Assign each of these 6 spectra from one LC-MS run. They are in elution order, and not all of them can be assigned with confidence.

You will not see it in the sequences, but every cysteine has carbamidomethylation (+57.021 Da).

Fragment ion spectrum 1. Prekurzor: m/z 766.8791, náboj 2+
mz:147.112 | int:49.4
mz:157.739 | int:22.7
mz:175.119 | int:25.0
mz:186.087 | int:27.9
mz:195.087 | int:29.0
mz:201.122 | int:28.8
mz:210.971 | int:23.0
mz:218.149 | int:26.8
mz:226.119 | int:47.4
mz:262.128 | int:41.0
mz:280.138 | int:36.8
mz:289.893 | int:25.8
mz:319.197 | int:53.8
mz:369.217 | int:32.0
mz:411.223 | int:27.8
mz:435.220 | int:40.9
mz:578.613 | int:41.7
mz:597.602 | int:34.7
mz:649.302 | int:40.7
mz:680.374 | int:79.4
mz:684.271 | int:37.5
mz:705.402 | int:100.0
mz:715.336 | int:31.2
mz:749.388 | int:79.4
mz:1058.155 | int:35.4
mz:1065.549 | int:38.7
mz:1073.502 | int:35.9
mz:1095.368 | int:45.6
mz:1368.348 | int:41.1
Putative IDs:
* AAHGMSEFVANVTAK [very likely, 90%]
PTMs: none | Monoisotopic mass: 1531.7453 Da | Precursor error: -1.1 ppm | Protein's organism: Madurella mycetomatis | Measured neutral mass: 1531.744 Da | Peptide ends: one end was not made by the enzyme
Peak annotations:
y1: 147.112
y2-NH3: 201.122
y2: 218.149
b3-H2O: 262.128
b3: 280.138
y3: 319.197
b13-H2O²⁺: 649.302
b7: 684.271
y10: 1065.549

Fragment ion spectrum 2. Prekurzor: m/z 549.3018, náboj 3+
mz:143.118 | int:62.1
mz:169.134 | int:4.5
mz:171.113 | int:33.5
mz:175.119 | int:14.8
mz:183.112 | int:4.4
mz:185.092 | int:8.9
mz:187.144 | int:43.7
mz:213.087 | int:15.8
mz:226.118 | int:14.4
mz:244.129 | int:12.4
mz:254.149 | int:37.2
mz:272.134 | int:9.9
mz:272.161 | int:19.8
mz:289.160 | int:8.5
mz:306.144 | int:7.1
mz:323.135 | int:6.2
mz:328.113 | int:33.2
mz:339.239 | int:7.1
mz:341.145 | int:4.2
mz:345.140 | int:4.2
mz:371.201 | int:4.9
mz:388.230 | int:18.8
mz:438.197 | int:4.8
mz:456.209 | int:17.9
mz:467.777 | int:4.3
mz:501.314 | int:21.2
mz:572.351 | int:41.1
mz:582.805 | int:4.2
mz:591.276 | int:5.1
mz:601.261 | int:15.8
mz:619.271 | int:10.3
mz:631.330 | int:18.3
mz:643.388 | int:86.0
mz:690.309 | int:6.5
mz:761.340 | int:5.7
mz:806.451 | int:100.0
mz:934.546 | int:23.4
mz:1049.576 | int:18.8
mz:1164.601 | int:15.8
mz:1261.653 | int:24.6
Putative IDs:
* AVTIPDDKYAALVNR [near certain, 99%]
PTMs: none | Monoisotopic mass: 1644.8835 Da | Precursor error: +0.0 ppm | Protein's organism: Madurella mycetomatis | Measured neutral mass: 1644.884 Da | Peptide ends: one end was not made by the enzyme
Peak annotations:
a2: 143.118
b2: 171.113
y1: 175.119
int PD-CO: 185.092
int PD: 213.087
int DK: 244.129
b3-H2O: 254.149
y2-NH3: 272.134
b3: 272.161
y2: 289.160
int YAA: 306.144
int PDD: 328.113
y3-NH3: 371.201
y3: 388.230
int PDDK: 456.209
y8²⁺: 467.777
y4: 501.314
y5: 572.351
y10²⁺: 582.805
int PDDKY: 619.271
y11²⁺: 631.330
y6: 643.388
int PDDKYA: 690.309
y7: 806.451
y8: 934.546
y9: 1049.576
y10: 1164.601
y11: 1261.653

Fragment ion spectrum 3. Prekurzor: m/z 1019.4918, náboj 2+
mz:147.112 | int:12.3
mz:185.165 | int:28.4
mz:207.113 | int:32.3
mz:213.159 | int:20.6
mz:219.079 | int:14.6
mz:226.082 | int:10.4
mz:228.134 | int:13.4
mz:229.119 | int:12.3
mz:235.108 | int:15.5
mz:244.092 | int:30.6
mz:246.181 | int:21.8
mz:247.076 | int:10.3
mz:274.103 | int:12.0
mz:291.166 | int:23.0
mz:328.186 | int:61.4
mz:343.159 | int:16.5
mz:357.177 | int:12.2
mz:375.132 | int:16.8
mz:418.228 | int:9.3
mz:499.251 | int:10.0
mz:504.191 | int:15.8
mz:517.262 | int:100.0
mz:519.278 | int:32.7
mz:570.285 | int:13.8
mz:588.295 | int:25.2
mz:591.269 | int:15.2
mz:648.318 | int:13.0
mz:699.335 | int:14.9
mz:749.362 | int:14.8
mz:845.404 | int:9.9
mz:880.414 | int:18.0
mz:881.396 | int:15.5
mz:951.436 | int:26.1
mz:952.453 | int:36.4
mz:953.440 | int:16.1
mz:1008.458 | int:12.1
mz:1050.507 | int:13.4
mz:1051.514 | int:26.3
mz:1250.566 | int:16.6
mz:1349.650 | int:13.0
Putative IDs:
* VLDMQDGNIVAMTETGDVK with an M+2 precursor [near certain, 99%]
PTMs: none | Monoisotopic mass: 2034.9602 Da | Protein's organism: Madurella mycetomatis | Measured neutral mass: 2036.969 Da (M+2 peak)
Peak annotations:
y1: 147.112
a2: 185.165
b2: 213.159
y2: 246.181
int TGD: 274.103
b3: 328.186
int DMQ: 375.132
y4: 418.228
y5: 519.278
y6: 648.318
y7: 749.362
y8: 880.414
y9: 951.436
y10: 1050.507
y10 13C: 1051.514

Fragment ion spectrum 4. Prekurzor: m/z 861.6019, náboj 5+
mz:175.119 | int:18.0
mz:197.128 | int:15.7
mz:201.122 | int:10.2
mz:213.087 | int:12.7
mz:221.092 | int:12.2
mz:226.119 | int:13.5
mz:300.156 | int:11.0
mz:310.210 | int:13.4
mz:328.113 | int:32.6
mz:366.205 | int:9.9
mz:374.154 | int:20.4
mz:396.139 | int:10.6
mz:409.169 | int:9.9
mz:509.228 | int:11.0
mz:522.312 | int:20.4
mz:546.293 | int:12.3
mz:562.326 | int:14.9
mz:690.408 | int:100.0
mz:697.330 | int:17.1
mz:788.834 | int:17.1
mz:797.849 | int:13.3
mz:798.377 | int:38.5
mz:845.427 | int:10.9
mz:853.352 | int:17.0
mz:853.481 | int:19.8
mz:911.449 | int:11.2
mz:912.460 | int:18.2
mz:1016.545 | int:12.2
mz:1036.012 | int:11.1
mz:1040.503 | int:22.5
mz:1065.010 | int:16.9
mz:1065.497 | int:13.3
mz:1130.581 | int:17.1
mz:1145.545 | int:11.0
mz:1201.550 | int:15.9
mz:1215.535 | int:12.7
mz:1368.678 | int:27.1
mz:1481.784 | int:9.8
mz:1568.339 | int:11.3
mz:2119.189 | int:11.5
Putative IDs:
* TPQGWLDIEPDDTGYLVNCGSYMAHITHNYYPAPIHR with an M+2 precursor [very likely, 90%]
PTMs: only the fixed ones | Monoisotopic mass: 4300.9735 Da | Protein's organism: Madurella mycetomatis | Measured neutral mass: 4302.973 Da (M+2 peak)
Peak annotations:
y1: 175.119
int PD: 213.087
int GY: 221.092
int PQ: 226.119
int PDD: 328.113
y4: 522.312
y6: 690.408
int PQGWLD: 697.330
b7: 798.377
y14²⁺: 845.427
y7: 853.481
b8: 911.449
b8 13C: 912.460
y8: 1016.545
y17²⁺: 1036.012
b9: 1040.503
y9: 1130.581
y20²⁺: 1201.550
y11: 1368.678
y12: 1481.784

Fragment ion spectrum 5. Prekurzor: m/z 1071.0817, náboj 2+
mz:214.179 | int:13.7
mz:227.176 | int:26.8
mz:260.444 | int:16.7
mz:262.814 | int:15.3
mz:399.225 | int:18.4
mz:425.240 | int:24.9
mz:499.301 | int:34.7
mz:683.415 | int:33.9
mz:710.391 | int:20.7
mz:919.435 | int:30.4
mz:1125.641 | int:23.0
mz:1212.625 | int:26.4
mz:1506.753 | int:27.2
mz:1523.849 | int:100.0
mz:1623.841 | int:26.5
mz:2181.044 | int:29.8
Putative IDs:
* LLENFPTLSIEAEIAPLNR with an M+1 precursor [toss-up, 45%]
* LLEN(+0.98)FPTLSIEAEIAPLNR [toss-up, 40%]
The extra dalton could be deamidation or an isotope peak.
Protein's organism: Madurella mycetomatis | Measured neutral mass: 2140.149 Da (M+1 peak)
Peak annotations under the best match:
b2: 227.176
int PTLS: 399.225
y4: 499.301
y6: 683.415
y10: 1125.641
y14: 1523.849

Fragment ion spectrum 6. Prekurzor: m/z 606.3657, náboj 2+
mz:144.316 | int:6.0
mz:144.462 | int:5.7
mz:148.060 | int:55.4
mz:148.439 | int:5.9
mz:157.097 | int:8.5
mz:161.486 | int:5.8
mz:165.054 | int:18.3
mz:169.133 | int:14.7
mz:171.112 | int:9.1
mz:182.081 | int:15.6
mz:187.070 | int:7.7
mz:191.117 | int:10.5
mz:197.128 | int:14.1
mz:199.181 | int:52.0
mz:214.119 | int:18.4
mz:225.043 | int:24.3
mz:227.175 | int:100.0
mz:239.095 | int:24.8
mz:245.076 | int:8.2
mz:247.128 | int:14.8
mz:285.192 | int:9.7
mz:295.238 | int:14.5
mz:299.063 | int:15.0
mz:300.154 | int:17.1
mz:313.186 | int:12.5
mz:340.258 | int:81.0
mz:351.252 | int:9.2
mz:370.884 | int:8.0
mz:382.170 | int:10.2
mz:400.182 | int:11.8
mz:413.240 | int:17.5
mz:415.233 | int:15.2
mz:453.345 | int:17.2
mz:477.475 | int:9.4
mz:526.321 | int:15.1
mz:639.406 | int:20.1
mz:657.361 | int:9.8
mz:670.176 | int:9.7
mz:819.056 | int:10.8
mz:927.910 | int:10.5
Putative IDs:
* ILLLLGEVGGVE [likely, 75%]
Measured neutral mass: 1210.717 Da
Peak annotations:
y1: 148.060
int VG: 157.097
int LG: 171.112
int GE: 187.070
a2: 199.181
int VGG: 214.119
b2: 227.175
y2: 247.128
int LGE: 300.154
int VGGV: 313.186
b3: 340.258
int LLGE: 413.240
b4: 453.345

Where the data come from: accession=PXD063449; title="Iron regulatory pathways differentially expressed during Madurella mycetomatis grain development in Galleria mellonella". The origin of the sample is Madurella mycetomatis. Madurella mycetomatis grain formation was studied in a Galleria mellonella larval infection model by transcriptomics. Experimental condition: strain: MM55; material: mycelia; treatment: iron limitation; time: 7 days; medium: iron-deplete yeast nitrogen base with glucose and glutamine, pH 6.5; extract: SDS lysate, FASP tryptic digest. Cleavage enzyme: trypsin. Spectra were recorded on Q Exactive using HCD fragmentation.